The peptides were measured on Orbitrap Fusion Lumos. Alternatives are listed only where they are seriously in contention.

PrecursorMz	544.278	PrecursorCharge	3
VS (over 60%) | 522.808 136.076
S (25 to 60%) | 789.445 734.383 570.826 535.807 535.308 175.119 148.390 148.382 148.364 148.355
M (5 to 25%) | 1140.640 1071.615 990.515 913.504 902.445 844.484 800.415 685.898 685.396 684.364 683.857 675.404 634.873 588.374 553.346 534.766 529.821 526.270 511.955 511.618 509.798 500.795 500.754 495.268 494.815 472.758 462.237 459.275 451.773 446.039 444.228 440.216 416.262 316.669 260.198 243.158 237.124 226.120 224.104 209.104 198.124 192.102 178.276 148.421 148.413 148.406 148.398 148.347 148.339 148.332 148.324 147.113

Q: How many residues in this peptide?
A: It contains 14 residues.

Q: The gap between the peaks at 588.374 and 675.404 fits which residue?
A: Gap of 87.030 observed, consistent with residue mass 87.032 for serine (S).

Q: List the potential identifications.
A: YTKS[Phospho]PGKNSSIQLK
How sure: 99%

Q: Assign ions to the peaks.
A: immonium Y (136.08); y1 (147.11); a2 (237.12); y2 (260.20); y8²⁺ (459.28); b4-H3PO4 (462.24); precursor-H3PO4³⁺ (511.62); precursor-H3PO4³⁺ isotope (511.96); y11-H3PO4²⁺ (570.83); y5 (588.37); y12-H3PO4²⁺ (634.87); y6 (675.40); y12²⁺ (683.86); y12²⁺ isotope (684.36); y13-H3PO4²⁺ (685.40); y13-H3PO4²⁺ isotope (685.90); y13²⁺ (734.38); y7 (789.45); y10 (1071.62); y11-H3PO4 (1140.64)

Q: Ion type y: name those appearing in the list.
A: y1, y2, y5, y6, y7, y8, y10, y12 and y13.

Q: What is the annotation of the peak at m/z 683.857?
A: mz=683.857; ion=y12²⁺; description=the last 12 residues (KSPGKNSSIQLK), charge 2+